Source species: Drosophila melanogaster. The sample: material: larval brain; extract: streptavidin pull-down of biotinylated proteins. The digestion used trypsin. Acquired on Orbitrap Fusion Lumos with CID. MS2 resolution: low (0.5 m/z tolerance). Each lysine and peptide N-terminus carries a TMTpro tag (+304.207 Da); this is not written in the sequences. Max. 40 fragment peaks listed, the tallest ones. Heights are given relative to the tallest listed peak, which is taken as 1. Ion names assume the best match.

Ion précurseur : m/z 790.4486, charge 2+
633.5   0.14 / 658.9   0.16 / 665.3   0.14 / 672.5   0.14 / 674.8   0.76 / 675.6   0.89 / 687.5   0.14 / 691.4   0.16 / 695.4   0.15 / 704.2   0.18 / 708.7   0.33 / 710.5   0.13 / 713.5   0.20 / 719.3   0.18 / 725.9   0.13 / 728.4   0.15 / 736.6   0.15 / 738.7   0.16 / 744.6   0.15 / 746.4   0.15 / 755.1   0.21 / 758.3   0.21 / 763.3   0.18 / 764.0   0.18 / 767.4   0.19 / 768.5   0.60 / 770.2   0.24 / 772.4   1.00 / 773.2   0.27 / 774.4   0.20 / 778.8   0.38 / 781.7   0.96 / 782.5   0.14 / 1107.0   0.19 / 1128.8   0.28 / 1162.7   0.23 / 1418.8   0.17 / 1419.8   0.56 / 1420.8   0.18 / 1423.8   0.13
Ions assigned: 665.3 (y_5) | 778.8 (y_6) | 1162.7 (y_9) | 674.8 (b_3) | 1128.8 (b_7) | 781.7 (precursor-H2O++)
Top candidate: LQQQLNVYNR (highly likely)
Mods: only the fixed ones
Intensity explained: 25%
Bonds covered: 5 of 9
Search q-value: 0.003
Protein: Terribly reduced optic lobes, isoform BD (trol, A0ACD4DAU3)
Protein positions: 312-321
Organism: Drosophila melanogaster